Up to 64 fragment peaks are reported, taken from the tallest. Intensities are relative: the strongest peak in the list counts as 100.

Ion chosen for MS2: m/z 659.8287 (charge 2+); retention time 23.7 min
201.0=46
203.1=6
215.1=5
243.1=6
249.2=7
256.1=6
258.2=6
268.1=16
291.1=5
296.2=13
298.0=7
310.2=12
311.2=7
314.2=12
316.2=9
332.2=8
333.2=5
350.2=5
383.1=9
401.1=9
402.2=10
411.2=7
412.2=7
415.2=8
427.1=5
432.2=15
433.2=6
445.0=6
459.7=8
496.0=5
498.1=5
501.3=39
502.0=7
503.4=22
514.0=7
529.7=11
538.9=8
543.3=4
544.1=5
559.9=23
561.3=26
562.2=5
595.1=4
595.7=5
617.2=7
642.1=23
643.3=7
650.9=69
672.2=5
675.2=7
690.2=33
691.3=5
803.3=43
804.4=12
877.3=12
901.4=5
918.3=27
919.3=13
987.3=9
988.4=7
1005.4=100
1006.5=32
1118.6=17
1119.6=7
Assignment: EAISDLEEREK
Reliability: 99%
PTMs: none
Formula: C54H91N15O23
Matched intensity: 68%
Cleavages seen: 7 of 10
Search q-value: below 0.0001
Matched peaks: b2 201.0, y2-18 258.2, b3-18 296.2, b3 314.2, b4-18 383.1, b4 401.1, y6^2+ 402.2, y3-17 415.2, y3 432.2, y7^2+ 459.7, b5-18 498.1, y8^2+ 503.4, y4-18 543.3, y9^2+ 559.9, y4 561.3, y4 isotope 562.2, precursor-18^2+ 650.9, y5-18 672.2, y5 690.2, y5 isotope 691.3, y6 803.3, y6 isotope 804.4, y7-17 901.4, y7 918.3, y7 isotope 919.3, y8-18 987.3, y8 1005.4, y8 isotope 1006.5, y9 1118.6, y9 isotope 1119.6

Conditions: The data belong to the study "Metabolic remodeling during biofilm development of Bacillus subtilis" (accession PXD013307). Source species: Bacillus subtilis subsp. subtilis NCIB 3610 = ATCC 6051 = DSM 10. Time-resolved study of metabolic remodeling during pellicle biofilm development in Bacillus subtilis, combining metabolomics, transcriptomics and proteomics. Biofilm cells were sampled at time points from 8 to 32 hours of growth; these runs are proteomic analyses of late biofilm time points. Sample details: strain: NCIB 3610; material: pellicle biofilm cells; time: 28 h. The digestion used trypsin. Note that fragmentation was by HCD. Low-resolution MS/MS; allow 0.5 m/z on fragment masses.